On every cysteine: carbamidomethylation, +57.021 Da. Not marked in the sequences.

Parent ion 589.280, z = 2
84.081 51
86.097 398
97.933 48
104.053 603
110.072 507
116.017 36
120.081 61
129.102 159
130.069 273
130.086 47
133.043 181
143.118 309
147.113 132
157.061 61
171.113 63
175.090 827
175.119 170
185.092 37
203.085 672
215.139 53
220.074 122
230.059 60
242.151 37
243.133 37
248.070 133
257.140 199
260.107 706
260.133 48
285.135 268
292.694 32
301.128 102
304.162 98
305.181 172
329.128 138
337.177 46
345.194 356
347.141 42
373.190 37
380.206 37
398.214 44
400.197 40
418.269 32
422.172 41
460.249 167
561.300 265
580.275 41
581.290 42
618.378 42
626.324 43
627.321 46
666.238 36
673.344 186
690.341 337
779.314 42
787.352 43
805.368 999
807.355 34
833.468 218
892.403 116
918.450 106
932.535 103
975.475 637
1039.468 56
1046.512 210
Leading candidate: MAGIDETGVER
How sure: 99%
Share of listed intensity explained: 63% | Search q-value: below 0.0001 | Species: Nematostella vectensis | Measured neutral mass: 1176.545 Da | Order not fixed by the main ion series: G8-V9
Peak labels: imm L/I (86.10), imm M (104.05), internal GI-CO (143.12), internal GI (171.11), a(2) (175.09), y(1) (175.12), b(2) (203.09), internal AGI (242.15), b(3) (260.11), y(2) (304.16), a(4) (345.19), b(4) (373.19), y(4) (460.25), y(5) (561.30), prec-H2O++ (580.28), y(6) (690.34), y(7)-H2O (787.35), y(7) (805.37), y(8) (918.45), y(9) (975.48), y(10) (1046.51)

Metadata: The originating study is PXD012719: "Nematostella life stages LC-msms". Derived from Nematostella vectensis. Digestion of the proteins employed trypsin. MS2 spectra: HCD, acquired on Q Exactive.